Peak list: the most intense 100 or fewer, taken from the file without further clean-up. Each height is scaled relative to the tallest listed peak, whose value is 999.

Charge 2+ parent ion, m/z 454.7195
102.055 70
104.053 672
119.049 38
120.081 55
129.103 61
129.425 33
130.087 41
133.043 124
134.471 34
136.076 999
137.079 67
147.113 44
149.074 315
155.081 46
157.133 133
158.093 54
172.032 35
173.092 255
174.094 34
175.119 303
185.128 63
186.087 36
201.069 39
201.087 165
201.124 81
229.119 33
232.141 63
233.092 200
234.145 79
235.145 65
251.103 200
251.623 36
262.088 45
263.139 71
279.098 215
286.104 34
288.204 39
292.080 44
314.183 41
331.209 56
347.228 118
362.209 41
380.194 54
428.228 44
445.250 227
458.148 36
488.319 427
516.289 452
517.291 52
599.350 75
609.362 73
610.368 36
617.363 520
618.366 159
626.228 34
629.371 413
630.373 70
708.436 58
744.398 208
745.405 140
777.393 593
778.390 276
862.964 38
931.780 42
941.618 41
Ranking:
#1 MC[Carbamidomethyl]ESLLR, probability 98%
Modifications: carbamidomethylation on C2; Elemental formula: C36H65N11O12S2; Error: -1.2 ppm; Matched intensity: 37%; Backbone bonds with an ion: 5 of 6; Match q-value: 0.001; Order not shown by the fragments: S4-L5
Fragment ions: 102.055 (immonium E); 104.053 (immonium M); 133.043 (immonium C(cam)); 158.093 (y1-NH3); 175.119 (y1); 288.204 (y2); 292.080 (b2); 380.194 (y6-H2O++); 488.319 (y4); 599.350 (y5-H2O); 617.363 (y5); 618.366 (y5 isotope); 777.393 (y6); 778.390 (y6 isotope)

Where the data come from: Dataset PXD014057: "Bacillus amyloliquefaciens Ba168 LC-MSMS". Sample: Bacillus amyloliquefaciens. Experimental condition: strain: Ba168 (CGMCC 6462); material: culture supernatant proteins; medium: inorganic nitrogen medium (glucose, ammonium sulfate); time: 72 h; extract: ammonium sulfate precipitate, tryptic digest. Proteolysis: trypsin. Mass spectrometer used: Q Exactive.